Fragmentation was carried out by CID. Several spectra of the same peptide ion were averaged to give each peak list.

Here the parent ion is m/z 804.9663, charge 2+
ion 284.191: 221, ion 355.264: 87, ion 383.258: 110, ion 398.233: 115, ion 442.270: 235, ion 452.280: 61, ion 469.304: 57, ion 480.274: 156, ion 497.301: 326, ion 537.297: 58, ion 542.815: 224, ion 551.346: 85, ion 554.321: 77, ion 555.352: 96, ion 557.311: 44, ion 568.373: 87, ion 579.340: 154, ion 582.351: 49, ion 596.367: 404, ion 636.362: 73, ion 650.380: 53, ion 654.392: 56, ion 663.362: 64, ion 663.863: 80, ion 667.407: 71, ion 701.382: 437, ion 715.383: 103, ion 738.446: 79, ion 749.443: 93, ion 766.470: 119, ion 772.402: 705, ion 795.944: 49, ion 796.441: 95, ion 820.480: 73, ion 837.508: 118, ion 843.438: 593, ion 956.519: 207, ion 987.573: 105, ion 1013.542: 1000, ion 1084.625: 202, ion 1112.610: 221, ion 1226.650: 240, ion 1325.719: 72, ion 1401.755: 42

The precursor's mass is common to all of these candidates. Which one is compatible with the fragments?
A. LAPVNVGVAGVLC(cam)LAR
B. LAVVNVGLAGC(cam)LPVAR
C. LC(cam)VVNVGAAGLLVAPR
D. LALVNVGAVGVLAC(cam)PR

B, peptide LAVVNVGLAGC(cam)LPVAR.

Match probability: 0.99
Ions assigned: 284.191 [b3]; 355.264 [a4]; 383.258 [b4]; 442.270 [y4]; 469.304 [a5]; 480.274 [b5-NH3]; 497.301 [b5]; 555.352 [y5]; 568.373 [a6]; 579.340 [b6-NH3]; 596.367 [b6]; 636.362 [b7-NH3]; 663.362 [y13^2+]; 663.863 [y13^2+ isotope]; 715.383 [y6]; 749.443 [b8-NH3]; 766.470 [b8]; 772.402 [y7]; 795.944 [p-H2O^2+]; 796.441 [p-NH3^2+]; 820.480 [b9-NH3]; 837.508 [b9]; 843.438 [y8]; 956.519 [y9]; 1013.542 [y10]; 1112.610 [y11]; 1226.650 [y12]; 1325.719 [y13]